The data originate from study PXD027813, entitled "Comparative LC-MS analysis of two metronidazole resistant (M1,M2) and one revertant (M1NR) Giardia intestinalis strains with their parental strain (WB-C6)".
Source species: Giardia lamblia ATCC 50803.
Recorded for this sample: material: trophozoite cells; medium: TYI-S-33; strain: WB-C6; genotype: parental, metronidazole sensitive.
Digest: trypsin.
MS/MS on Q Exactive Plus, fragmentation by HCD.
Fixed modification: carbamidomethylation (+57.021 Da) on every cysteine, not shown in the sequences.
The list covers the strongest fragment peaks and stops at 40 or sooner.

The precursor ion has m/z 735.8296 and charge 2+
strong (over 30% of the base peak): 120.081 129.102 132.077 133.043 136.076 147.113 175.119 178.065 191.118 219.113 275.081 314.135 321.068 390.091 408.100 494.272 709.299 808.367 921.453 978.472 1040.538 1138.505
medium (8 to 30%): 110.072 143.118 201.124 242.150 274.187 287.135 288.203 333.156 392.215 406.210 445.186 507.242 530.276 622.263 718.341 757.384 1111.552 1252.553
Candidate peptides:
1. AFNCGLVSDDGTSK - 0.99
Modifications: only the fixed ones; Formula: C60H95N17O24S; Calculated mass: 1469.6457 Da; Precursor mass error: -0.7 ppm; Intensity explained: 54%; Bonds covered: 10 of 13; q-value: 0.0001; Organism: Giardia intestinalis
What each peak is: 147.113: y1+, 392.215: y4+, 507.242: y5+, 622.263: y6+, 709.299: y7+, 808.367: y8+, 921.453: y9+, 978.472: y10+, 1138.505: y11+, 1252.553: y12+, 219.113: b2+, 333.156: b3+, 129.102: y1-H2O+, 191.118: a2+, 275.081: NC internal, 445.186: NCGL internal, 120.081: imm. F, 133.043: imm. C(cam)